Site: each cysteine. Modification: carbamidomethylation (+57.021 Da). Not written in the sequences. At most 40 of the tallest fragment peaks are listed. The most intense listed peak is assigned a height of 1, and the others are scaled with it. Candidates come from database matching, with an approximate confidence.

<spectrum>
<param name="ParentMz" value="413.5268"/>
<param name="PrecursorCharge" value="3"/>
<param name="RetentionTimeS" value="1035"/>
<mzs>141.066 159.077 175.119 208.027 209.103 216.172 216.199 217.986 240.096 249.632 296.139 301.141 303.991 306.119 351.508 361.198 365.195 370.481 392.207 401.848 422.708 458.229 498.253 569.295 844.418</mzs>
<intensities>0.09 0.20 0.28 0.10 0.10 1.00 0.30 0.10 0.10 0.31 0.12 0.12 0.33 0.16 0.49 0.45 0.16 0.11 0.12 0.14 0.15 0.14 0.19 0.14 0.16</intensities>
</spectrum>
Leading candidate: GEHASSTAHWR
Confidence in the match: 99%
PTMs: none
Calculated monoisotopic mass: 1237.5588 Da
Bond coverage: 7 of 10
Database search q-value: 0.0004
Species: Bos taurus
Observed mass: 1237.559 Da
Order taken from the database: G1-E2, S5-T7
Identified fragments: 175.12 [y1], 361.20 [y2], 498.25 [y3], 249.63 [y3^2+], 569.30 [y4], 844.42 [y7], 422.71 [y7^2+], 458.23 [y8^2+], 351.51 [y9^3+], 306.12 [b3-H2O], 159.08 [a2], 296.14 [a3], 209.10 [int(HA)]

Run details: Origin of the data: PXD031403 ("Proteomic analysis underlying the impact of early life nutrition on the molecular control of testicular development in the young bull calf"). The sample was obtained from Bos taurus. Sample conditions: material: testes parenchyma. Digestion enzyme: trypsin. For these measurements the instrument was Q Exactive and fragmentation was done by HCD.